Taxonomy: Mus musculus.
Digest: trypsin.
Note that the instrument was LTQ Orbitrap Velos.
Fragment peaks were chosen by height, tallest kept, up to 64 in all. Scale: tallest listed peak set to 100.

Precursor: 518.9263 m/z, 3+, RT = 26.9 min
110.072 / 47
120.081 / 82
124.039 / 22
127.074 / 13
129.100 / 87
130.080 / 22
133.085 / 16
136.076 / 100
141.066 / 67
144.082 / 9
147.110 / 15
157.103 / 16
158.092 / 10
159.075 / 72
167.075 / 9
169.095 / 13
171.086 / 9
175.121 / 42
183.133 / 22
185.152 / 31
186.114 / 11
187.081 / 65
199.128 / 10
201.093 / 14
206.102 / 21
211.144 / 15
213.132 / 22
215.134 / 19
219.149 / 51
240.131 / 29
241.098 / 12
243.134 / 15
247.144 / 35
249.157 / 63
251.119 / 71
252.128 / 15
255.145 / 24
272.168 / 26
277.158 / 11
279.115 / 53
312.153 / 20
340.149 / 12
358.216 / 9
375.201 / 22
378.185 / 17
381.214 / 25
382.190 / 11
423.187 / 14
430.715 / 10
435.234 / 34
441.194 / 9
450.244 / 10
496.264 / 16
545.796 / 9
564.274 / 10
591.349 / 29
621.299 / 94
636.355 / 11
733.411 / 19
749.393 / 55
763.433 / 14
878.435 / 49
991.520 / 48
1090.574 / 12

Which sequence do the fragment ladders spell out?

The precursor ion (m/z 518.9263, charge 3+) has a neutral mass of 1553.757 Da.

From a start of water plus a proton (19.018), the y ions read from the C-terminal end:
y1 175.121: +156.103 = R
y2 272.168: +97.047 = P
y3 435.234: +163.066 = Y
y4 564.274: +129.040 = E
y5 621.299: +57.025 = G
y6 749.393: +128.094 = K
y7 878.435: +129.042 = E
y8 991.520: +113.085 = L/I
MH+ - last y ion: 563.24 = an open gap

The steps fix [563.24]LEKGEYPR, where a mass stands for residues that they leave open. I and L are not distinguished.

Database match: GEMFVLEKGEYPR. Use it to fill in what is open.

GEMFV accounts for the 563.24 gap (calc. 563.241).
Total: 1553.755 Da calculated, 1553.757 Da from the precursor.

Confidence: 99%
Peak annotations:
120.08: F immonium
136.08: Y immonium
158.09: y1-NH3
159.08: a2
175.12: y1
255.15: y2-NH3
272.17: y2
375.20: y6++
378.19: int. MFV
430.72: y7-H2O++
435.23: y3
496.26: y8++
545.80: y9++
564.27: y4
621.30: y5
749.39: y6
878.44: y7
991.52: y8